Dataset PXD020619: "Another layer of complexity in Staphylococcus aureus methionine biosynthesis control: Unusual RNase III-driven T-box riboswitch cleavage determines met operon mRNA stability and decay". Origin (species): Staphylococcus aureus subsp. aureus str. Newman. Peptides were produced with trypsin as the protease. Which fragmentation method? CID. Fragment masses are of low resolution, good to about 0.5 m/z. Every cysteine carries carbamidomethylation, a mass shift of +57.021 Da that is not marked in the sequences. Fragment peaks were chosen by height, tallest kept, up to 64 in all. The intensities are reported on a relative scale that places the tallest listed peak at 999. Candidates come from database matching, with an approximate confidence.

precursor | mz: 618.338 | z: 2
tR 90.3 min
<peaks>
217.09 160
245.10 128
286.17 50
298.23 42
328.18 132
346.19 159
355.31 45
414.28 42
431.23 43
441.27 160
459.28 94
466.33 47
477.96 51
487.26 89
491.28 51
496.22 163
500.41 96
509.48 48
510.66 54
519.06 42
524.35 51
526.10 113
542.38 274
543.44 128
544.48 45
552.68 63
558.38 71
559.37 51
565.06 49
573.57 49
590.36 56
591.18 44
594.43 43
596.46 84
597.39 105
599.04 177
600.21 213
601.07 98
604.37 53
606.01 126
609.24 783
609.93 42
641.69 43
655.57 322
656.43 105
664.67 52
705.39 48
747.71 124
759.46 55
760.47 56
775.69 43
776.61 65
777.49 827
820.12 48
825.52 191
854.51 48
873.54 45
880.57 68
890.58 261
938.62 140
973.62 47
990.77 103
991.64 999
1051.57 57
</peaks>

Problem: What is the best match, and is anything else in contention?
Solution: MITLYNTLTR[+10.0083]
P(correct): 0.99

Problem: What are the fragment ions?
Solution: 217.09 [a_2]; 245.10 [b_2]; 286.17 [y_2]; 328.18 [b_3-H2O]; 346.19 [b_3]; 441.27 [b_4-H2O]; 459.28 [b_4]; 500.41 [y_4]; 594.43 [a_5]; 596.46 [y_5-H2O]; 597.39 [y_5-NH3]; 604.37 [b_5-H2O]; 609.24 [prec-H2O 2+]; 759.46 [y_6-H2O]; 760.47 [y_6-NH3]; 777.49 [y_6]; 873.54 [y_7-NH3]; 890.58 [y_7]; 973.62 [y_8-H2O]; 991.64 [y_8]; 1051.57 [b_9]